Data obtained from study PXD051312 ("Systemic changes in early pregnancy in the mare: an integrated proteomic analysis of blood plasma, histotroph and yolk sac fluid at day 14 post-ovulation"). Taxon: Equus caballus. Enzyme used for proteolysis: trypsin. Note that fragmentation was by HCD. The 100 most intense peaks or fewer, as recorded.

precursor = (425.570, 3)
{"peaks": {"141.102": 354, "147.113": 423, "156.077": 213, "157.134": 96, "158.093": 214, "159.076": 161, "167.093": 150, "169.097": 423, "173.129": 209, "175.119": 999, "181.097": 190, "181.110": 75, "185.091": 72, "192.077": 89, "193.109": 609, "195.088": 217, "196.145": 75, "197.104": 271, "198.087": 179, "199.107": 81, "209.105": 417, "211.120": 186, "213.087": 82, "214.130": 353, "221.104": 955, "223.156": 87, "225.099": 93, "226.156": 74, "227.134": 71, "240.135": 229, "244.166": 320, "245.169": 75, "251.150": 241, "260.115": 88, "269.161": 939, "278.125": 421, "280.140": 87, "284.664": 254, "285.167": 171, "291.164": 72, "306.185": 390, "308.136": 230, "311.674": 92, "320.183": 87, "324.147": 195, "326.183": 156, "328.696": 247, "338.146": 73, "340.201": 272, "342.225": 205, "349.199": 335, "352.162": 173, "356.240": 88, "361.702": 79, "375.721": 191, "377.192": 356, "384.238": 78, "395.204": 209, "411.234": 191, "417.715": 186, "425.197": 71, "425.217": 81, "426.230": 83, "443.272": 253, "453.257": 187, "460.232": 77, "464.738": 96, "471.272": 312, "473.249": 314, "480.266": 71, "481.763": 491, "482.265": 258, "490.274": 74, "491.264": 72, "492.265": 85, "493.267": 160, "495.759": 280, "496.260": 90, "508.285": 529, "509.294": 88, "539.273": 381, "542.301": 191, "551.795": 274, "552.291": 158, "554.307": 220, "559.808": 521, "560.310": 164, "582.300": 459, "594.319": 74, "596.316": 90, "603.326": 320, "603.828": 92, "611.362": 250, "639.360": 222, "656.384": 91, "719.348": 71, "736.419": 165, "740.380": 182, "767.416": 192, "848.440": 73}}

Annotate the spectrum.
y2 269.16, y3 340.20, y4 411.23, y5 508.29, b2 214.13, b3 342.23, b4 471.27, b5^2+ 284.66, b6 639.36, b6^2+ 320.18, b7 767.42, y2-18 251.15, b2-17 197.10, b4-18 453.26, b4-18^2+ 227.13, b6-17^2+ 311.67, a4 443.27, a6 611.36, int. PAA 240.14, int. AAH 280.14, int. PAAH 377.19, b5^2+ isotope 285.17

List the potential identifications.
1. GRKEPAQPAAHL: 0.99

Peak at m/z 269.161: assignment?
The ion observed at m/z 269.161 is y2. It represents the last 2 residues (HL), charge 1+.

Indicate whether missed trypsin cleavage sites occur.
2, namely after R2 and K3.